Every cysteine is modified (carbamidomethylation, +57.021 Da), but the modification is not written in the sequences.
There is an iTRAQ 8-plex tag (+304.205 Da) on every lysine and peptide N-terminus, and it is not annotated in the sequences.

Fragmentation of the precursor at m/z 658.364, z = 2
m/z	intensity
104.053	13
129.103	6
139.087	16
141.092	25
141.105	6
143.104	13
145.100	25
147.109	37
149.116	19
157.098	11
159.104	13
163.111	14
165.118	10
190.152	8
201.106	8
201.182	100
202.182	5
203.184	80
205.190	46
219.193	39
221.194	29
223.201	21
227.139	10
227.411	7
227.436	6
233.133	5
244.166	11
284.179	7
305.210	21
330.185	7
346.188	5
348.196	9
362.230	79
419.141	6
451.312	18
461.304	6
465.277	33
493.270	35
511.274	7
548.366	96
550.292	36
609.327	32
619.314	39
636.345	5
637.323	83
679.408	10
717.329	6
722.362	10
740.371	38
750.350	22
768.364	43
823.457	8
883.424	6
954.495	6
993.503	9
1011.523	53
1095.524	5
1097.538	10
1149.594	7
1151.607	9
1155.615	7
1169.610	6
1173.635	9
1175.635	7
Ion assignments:
  451.312 y1 +K
  548.366 y2 +P
  679.408 y3 +M
  823.457 y5 +GS
  954.495 y6 +M
  362.230 b1 +G
  493.270 b2 +M
  550.292 b3 +G
  637.323 b4 +S
  768.364 b5 +M
  619.314 b4-H2O
  750.350 b5-H2O
  465.277 a2
  609.327 a4
  740.371 a5
  104.053 immonium M
  305.210 tag ion
Shortlist:
1. GMGSMPK [firm, 99%]
PTMs: only the fixed ones
Calculated mass: 1314.7249 Da
Neutral mass: 1314.713 Da
Residues whose order the peaks leave open: none

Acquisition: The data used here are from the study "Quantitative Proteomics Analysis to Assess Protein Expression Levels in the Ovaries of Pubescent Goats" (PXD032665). The analysed material came from Capra hircus. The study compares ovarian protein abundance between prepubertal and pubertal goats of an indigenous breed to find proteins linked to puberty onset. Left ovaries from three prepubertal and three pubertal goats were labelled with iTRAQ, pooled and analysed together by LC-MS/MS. The proteins had been digested by trypsin. Measured on Q Exactive HF.